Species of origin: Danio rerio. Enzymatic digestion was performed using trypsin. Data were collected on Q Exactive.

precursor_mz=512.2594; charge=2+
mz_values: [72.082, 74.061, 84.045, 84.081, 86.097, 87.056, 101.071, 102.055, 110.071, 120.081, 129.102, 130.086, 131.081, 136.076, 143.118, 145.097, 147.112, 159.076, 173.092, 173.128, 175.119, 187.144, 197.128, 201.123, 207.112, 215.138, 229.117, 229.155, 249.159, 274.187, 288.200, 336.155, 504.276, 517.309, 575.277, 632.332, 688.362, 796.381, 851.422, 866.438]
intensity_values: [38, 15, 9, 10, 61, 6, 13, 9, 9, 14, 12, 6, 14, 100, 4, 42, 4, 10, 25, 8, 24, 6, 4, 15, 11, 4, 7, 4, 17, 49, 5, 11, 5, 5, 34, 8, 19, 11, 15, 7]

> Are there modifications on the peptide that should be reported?
No.

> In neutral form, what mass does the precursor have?
The expression (m/z − 1.00728) × 2 evaluates to 1022.504 Da.

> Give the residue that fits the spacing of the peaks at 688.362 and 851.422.
The observed gap, 163.060, agrees with the residue mass of tyrosine (Y), 163.063.

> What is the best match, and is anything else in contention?
  TAYIGEDVR, probability 99%

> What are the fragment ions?
136.076 immonium Y, 86.097 immonium L/I, 274.187 y2, 145.097 a2, 72.082 immonium V, 575.277 y5, 173.092 b2, 175.119 y1, 688.362 y6, 74.061 a1, 851.422 y7, 336.155 b3, 84.045 immonium E-18, 102.055 immonium E

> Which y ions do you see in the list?
y1, y2, y5, y6 and y7.

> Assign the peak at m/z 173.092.
For m/z 173.092, the assignment is b2: the first 2 residues (TA), charge 1+.

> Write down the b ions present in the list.
b2 and b3.

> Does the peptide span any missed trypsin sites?
Zero.